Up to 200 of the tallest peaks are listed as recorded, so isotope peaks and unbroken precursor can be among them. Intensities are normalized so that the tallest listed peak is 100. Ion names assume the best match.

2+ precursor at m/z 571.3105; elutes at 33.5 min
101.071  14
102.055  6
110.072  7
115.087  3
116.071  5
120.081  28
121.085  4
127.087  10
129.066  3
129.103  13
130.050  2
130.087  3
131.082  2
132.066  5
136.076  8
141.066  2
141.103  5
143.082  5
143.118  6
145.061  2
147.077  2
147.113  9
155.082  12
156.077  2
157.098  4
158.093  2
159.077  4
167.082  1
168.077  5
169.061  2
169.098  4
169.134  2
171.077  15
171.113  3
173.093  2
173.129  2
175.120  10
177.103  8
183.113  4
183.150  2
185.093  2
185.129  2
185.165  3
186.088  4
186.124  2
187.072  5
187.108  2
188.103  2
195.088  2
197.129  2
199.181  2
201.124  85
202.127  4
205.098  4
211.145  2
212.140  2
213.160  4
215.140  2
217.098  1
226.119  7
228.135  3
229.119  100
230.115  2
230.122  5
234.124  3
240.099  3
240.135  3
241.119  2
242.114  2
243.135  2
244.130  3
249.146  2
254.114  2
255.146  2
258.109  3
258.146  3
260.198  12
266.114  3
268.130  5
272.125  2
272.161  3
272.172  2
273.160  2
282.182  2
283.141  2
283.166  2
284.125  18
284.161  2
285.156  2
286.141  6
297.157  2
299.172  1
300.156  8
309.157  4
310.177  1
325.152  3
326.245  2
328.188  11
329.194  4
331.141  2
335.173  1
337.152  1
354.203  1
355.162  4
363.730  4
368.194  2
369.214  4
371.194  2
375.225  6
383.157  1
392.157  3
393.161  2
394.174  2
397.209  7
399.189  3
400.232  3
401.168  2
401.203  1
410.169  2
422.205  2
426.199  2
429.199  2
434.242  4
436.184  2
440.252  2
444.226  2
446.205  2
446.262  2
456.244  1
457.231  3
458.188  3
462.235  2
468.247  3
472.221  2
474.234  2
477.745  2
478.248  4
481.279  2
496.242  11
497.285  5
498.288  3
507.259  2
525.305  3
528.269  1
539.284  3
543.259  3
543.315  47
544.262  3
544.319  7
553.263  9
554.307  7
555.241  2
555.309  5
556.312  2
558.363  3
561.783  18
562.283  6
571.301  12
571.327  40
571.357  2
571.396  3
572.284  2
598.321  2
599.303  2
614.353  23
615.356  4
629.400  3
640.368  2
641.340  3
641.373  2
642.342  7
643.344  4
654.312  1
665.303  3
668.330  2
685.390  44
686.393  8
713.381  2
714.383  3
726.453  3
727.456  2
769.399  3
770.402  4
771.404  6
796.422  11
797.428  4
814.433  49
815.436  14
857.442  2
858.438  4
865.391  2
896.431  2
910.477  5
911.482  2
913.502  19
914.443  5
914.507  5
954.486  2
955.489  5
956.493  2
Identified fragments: y1 (147.113), y2 (260.198), y3 (375.225), y4 (446.262), y5 (543.315), y5^2 (272.161), y6 (614.353), y7 (685.390), y8 (814.433), y9 (913.502), b2 (229.119), b3 (328.188), b4 (457.231), b5 (528.269), b6 (599.303), y1-H2O (129.103), y1-NH3 (130.087), y8-H2O (796.422), b3-H2O (310.177), b9-NH3 (865.391), a2 (201.124), internal-AA-CO (115.087), internal-AP-CO (141.103), internal-AA (143.082), internal-AN[Deamidated]-CO (159.077), internal-AP (169.098), internal-LV-CO (185.165), internal-AN[Deamidated] (187.072), internal-LV (213.160), internal-AAP (240.135), internal-EAA-H2O (254.114), internal-EAA (272.125), internal-PAN[Deamidated] (284.125), internal-VEA (300.156), internal-APAN[Deamidated] (355.162), internal-VEAA (371.194), internal-PAN[Deamidated]L (397.209), immonium E (102.055), a2 iso1 (202.127), b2 iso1 (230.122), b3 iso1 (329.194), y5 iso1 (544.319), y6 iso1 (615.356), y7 iso1 (686.393), y8-H2O iso1 (797.428), y8 iso1 (815.436), y9 iso1 (914.507)
Leading candidate: DLVEAAPAN[Deamidated]LK, firm
Calculated monoisotopic mass: 1140.6027 Da; Explained intensity: 51%; Bond coverage: 9 of 10; Residues the ladder does not order: D1-L2

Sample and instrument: Digestion protease: trypsin. Spectra were recorded on Orbitrap Exploris 480 using HCD fragmentation.